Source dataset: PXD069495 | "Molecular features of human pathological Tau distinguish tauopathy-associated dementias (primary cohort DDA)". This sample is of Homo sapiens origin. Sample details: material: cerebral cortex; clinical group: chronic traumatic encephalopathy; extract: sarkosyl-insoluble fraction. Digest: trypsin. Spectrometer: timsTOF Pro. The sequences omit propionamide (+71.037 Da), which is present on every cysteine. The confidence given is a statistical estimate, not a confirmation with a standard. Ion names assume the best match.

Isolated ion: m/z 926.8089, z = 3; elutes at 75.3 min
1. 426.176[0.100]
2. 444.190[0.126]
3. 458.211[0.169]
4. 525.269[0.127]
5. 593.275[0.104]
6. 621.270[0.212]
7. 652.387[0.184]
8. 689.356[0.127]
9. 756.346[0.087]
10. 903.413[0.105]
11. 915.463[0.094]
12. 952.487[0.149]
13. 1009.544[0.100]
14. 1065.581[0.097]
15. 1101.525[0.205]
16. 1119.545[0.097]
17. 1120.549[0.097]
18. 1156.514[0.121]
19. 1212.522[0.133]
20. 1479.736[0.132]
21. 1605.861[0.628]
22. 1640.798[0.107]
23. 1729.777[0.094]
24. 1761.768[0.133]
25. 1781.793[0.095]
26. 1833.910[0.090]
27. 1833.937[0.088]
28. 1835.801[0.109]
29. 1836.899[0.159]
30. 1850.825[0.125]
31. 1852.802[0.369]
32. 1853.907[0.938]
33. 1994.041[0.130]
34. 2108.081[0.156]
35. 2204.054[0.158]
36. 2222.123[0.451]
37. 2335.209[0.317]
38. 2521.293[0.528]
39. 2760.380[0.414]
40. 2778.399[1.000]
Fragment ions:
y5 652.39
y8 1009.54
y13 1605.86
y16 1994.04
y17 2108.08
y18 2222.12
y19 2335.21
y20 2521.29
b3 444.19
b13 1640.80
b3-H2O 426.18
b9-NH3 1156.51
p 2778.40
Plausible peptides:
1. EQWLNNM(ox)QIPEKLEDLEVIQHR, 90%
Elemental formula: C121H192N34O39S
Explained intensity: 46%
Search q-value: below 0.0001
From protein: Spectrin beta chain, non-erythrocytic 1 (SPTBN1, Q01082)
Protein's organism: Homo sapiens
Neutral mass: 2777.405 Da
Residues the ladder does not order: E1-Q2, M7-I9, P10-L13, D15-E17, V18-R22